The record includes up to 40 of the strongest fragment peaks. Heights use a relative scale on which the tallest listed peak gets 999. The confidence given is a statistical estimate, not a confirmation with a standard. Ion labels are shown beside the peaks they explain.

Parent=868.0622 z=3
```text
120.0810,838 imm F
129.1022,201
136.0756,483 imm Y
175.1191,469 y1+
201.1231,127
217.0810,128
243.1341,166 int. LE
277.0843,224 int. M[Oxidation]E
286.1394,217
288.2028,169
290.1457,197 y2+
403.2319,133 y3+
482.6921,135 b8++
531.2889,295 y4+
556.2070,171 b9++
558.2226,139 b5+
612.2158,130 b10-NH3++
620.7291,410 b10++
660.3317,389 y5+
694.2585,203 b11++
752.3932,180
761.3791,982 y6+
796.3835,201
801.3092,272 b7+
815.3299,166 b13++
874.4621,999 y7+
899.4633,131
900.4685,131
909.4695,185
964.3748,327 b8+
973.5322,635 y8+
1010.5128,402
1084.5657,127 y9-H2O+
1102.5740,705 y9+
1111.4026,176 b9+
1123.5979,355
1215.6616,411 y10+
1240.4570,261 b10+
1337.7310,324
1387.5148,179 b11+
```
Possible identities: {"NRN[Deamidated]GDENYM[Oxidation]EFLEVLTEQLDR": 0.85, "N[Deamidated]RNGDENYM[Oxidation]EFLEVLTEQLDR": 0.10}
Too few site-determining ions to place the modification firmly.
Mods: deamidation on N3 and oxidation on M9; Molecular formula: C109H168N30O42S; Calculated mass: 2601.1653 Da; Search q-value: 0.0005; Species: Mus musculus; Precursor neutral mass: 2601.165 Da; Residues whose order the peaks leave open: N1-D5, E6-N7

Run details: Sample organism: Mus musculus. Enzymatic digestion was performed using trypsin.